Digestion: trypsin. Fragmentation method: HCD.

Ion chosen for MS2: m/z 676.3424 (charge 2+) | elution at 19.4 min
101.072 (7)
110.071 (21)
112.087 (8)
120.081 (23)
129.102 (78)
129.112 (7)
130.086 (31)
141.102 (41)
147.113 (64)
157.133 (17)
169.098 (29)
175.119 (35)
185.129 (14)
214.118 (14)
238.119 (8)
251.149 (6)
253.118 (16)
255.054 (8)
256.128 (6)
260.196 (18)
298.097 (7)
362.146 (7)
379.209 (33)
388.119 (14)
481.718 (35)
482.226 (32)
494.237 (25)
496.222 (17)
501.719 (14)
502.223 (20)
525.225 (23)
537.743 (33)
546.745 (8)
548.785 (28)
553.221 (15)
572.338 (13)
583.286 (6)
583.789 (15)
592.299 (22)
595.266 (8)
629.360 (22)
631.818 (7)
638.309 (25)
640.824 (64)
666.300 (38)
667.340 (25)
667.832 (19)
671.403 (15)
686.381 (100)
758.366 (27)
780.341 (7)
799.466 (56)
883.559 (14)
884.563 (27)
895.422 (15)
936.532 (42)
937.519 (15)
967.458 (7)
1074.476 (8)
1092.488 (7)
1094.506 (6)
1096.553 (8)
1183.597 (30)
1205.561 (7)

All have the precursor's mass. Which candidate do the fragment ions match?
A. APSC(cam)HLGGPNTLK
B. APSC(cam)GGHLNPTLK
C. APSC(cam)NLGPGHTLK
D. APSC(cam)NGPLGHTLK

A fits best.

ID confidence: near certain, 99%
What each peak is:
147.113 y(1)
260.196 y(2)
572.338 y(5)
629.360 y(6)
686.381 y(7)
799.466 y(8)
936.532 y(9)
1096.553 y(10)
548.785 y(10)(2+)
1183.597 y(11)
592.299 y(11)(2+)
640.824 y(12)(2+)
169.098 b(2)
256.128 b(3)
553.221 b(5)
666.300 b(6)
780.341 b(8)
496.222 b(10)(2+)
1092.488 b(11)
546.745 b(11)(2+)
1205.561 b(12)
129.102 y(1)-H2O
130.086 y(1)-NH3
583.286 y(11)-H2O(2+)
583.789 y(11)-NH3(2+)
631.818 y(12)-H2O(2+)
238.119 b(3)-H2O
1074.476 b(11)-H2O
537.743 b(11)-H2O(2+)
141.102 a(2)
525.225 a(5)
638.309 a(6)
667.340 prec-H2O(2+)
667.832 prec-NH3(2+)
251.149 int HL
298.097 int C(cam)H
595.266 int PSC(cam)HL
110.071 immonium H